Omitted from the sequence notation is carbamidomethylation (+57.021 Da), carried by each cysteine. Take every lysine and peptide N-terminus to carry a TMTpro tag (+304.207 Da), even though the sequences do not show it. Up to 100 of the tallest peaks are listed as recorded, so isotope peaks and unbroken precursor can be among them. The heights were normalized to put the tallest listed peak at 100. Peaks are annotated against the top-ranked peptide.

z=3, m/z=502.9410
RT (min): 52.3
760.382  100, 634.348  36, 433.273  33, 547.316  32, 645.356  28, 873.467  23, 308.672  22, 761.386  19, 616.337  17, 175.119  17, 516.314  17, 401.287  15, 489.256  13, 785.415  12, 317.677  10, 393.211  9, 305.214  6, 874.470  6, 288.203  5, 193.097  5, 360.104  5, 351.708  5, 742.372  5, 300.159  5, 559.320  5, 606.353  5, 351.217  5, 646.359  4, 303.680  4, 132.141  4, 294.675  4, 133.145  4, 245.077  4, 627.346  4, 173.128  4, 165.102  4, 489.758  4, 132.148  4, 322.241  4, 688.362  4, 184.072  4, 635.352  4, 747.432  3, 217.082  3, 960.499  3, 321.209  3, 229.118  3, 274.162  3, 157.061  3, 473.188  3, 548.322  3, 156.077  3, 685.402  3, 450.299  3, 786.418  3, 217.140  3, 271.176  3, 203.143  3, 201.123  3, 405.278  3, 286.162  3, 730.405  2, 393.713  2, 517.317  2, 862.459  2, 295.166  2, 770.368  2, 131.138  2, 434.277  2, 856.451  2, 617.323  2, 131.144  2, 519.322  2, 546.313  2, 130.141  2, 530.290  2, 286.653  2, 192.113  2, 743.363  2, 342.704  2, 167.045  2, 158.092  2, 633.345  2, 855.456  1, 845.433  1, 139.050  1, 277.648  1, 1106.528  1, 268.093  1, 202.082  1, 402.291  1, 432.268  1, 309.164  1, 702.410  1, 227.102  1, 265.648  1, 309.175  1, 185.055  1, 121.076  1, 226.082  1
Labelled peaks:
175.119 y1
288.203 y2
401.287 y3
516.314 y4
645.356 y5
760.382 y6
873.467 y7
960.499 y8
433.273 b1
547.316 b2
634.348 b3
747.432 b4
862.459 b5
1106.528 b7
158.092 y1-17
271.176 y2-17
627.346 y5-18
742.372 y6-18
743.363 y6-17
855.456 y7-18
530.290 b2-17
616.337 b3-18
617.323 b3-17
730.405 b4-17
845.433 b5-17
405.278 a1
519.322 a2
606.353 a3
173.128 int SL-28
184.072 int NS-18
201.123 int SL
202.082 int NS
217.082 int DE-28
229.118 int LD
245.077 int DE
360.104 int DED
473.188 int LDED
305.214 whole tag
130.141 reporter
131.138 reporter
131.144 reporter
132.141 reporter
132.148 reporter
133.145 reporter
402.291 y3+i
434.277 b1+i
517.317 y4+i
548.322 b2+i
635.352 b3+i
646.359 y5+i
761.386 y6+i
874.470 y7+i
Candidate: QNSLDEDLIR 99%
PTMs: only the fixed ones
Formula: C57[13C]7H108N16[15N]2O23
Calculated mass: 1505.8010 Da
Precursor mass error: +0.1 ppm
Intensity explained: 72%
Backbone bonds with an ion: 9 of 9
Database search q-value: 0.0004
Protein: Ubiquitin-like modifier-activating enzyme 1 (Uba1, Q02053)
Taxon: Mus musculus
Residues the ladder does not order: none

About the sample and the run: Species: Mus musculus. Sample details: extract: streptavidin-enriched biotinylated proteins; fraction: fraction 1. Proteins were cut into peptides with trypsin. Ion dissociation was performed by HCD.